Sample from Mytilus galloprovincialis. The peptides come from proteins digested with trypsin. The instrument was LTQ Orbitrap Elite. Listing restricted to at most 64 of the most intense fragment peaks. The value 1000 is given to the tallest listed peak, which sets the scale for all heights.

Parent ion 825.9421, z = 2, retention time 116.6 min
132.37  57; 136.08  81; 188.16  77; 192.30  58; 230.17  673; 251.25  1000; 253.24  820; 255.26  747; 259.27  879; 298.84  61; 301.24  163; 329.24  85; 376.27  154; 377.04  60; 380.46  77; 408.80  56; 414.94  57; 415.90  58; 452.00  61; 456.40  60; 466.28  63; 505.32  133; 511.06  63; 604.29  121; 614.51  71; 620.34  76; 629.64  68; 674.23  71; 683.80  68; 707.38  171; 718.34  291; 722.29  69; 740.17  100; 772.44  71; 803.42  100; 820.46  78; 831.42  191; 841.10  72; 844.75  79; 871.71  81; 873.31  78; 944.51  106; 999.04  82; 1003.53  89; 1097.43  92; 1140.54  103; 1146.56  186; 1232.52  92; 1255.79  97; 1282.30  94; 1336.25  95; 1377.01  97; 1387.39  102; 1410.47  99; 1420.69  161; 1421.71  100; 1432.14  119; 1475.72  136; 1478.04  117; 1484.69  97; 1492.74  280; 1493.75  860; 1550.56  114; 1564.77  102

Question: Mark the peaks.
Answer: 230.17: intact tag, 301.24: a1, 329.24: b1, 376.27: y1, 505.32: y2, 604.29: b3, 620.34: y3, 707.38: y4, 718.34: b4, 803.42: y5-NH3, 820.46: y5, 831.42: b5, 944.51: b6, 1146.56: b8

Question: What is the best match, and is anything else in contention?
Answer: (tmt)-VC(cam)DNLLSDEK(tmt)
ID confidence: near certain

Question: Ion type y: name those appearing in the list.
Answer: y1, y2, y3, y4 and y5.